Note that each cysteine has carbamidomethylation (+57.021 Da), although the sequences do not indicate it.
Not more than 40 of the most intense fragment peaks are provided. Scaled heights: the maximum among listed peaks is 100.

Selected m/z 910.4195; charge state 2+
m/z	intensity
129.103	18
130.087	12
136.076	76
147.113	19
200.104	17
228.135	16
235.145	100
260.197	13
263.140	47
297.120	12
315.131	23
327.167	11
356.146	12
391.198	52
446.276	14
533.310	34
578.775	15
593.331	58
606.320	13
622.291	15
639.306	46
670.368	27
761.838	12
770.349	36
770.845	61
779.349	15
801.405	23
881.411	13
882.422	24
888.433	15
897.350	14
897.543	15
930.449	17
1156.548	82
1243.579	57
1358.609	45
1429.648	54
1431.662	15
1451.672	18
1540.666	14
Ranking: {"YVQADSPEEMHSWIK": 0.99}
Calculated monoisotopic mass: 1818.8247 Da; Error: -0.1 ppm; Precursor neutral mass: 1818.824 Da; Residues whose order the peaks leave open: Y1-V2, P7-E8
Ions assigned:
y1	147.113
y2	260.197
y3	446.276
y4	533.310
y5	670.368
y6	801.405
y7	930.449
y9	1156.548
y9++	578.775
y10	1243.579
y10++	622.291
y11	1358.609
y12	1429.648
y13++	779.349
b2	263.140
b3	391.198
y1-H2O	129.103
y1-NH3	130.087
y13-NH3	1540.666
y13-H2O++	770.349
y13-NH3++	770.845
a2	235.145
QA internal	200.104
VQ internal	228.135
QAD internal	315.131
PEE internal	356.146
imm(Y)	136.076

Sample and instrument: The sample derives from Homo sapiens. Precursors were fragmented using HCD.